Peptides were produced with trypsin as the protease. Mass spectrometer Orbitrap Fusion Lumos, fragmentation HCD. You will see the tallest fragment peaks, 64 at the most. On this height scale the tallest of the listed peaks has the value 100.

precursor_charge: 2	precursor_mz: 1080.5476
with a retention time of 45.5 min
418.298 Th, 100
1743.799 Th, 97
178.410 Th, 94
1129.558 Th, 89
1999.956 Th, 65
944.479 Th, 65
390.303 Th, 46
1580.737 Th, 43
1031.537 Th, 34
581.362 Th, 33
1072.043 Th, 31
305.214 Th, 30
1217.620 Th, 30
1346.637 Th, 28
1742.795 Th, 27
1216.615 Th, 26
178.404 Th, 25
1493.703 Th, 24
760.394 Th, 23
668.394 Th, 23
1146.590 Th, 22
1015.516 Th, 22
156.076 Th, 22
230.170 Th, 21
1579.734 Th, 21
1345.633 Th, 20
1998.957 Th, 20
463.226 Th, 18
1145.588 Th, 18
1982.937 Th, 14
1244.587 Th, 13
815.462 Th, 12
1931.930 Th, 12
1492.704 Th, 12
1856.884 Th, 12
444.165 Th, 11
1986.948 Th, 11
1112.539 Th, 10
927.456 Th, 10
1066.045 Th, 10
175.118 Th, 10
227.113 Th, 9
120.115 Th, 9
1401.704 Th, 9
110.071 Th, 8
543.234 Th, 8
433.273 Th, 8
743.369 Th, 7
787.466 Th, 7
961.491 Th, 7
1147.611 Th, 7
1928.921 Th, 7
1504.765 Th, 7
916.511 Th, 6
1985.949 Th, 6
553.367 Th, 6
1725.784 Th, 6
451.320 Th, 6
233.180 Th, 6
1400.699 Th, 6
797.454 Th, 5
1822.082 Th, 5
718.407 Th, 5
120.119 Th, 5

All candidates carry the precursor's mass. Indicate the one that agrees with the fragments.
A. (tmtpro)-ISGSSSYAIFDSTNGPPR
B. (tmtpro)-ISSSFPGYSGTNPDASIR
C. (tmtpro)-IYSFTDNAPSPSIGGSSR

C fits best. Ion types: b and y; matched: 4 for A, 4 for B and 20 for C.

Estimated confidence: high, 99%
Fragment matches: 175.118: y1 | 305.214: whole tag | 390.303: a1 | 418.298: b1 | 463.226: y5 | 553.367: a2 | 581.362: b2 | 668.394: b3 | 743.369: y8-NH3 | 760.394: y8 | 787.466: a4 | 797.454: b4-H2O | 815.462: b4 | 916.511: b5 | 927.456: y10-NH3 | 944.479: y10 | 1015.516: y11 | 1031.537: b6 | 1072.043: prec-NH3(2+) | 1112.539: y12-NH3 | 1129.558: y12 | 1145.588: b7 | 1146.590: b7 M+1 | 1216.615: b8 | 1217.620: b8 M+1 | 1244.587: y13 | 1345.633: y14 | 1346.637: y14 M+1 | 1400.699: b10 | 1401.704: b10 M+1 | 1492.704: y15 | 1579.734: y16 | 1725.784: y17-NH3 | 1742.795: y17